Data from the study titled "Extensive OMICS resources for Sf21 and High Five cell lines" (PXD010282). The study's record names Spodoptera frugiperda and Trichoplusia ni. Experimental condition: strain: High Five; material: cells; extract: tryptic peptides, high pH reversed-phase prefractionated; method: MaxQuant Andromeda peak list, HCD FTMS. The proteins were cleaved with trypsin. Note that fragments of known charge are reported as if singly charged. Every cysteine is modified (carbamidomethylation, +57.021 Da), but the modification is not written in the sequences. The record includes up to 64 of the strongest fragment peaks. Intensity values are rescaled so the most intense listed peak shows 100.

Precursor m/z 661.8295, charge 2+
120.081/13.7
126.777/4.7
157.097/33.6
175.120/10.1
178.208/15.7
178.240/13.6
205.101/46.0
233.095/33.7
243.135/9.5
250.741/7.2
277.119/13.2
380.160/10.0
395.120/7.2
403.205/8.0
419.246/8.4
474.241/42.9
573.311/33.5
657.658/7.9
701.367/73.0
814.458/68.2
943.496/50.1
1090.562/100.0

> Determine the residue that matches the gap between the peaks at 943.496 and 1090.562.
Taking the difference yields 147.066, in agreement with phenylalanine (F), residue mass 147.068.

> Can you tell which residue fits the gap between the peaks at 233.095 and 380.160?
Between the peaks lies a gap of 147.065, matching phenylalanine (F), for which the residue mass is 147.068.

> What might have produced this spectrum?
TMFELQVANNR
ID confidence: 99%

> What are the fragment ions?
120.081 (Imm-F); 175.120 (y1); 205.101 (a2); 233.095 (b2); 243.135 (int(EL)); 277.119 (int(FE)); 380.160 (b3); 403.205 (y3); 474.241 (y4); 573.311 (y5); 701.367 (y6); 814.458 (y7); 943.496 (y8); 1090.562 (y9)

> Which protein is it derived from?
Mitotic spindle assembly checkpoint protein MAD1 (LOC113504159, A0A7E5WPQ0, Trichoplusia ni), residues 258 to 268.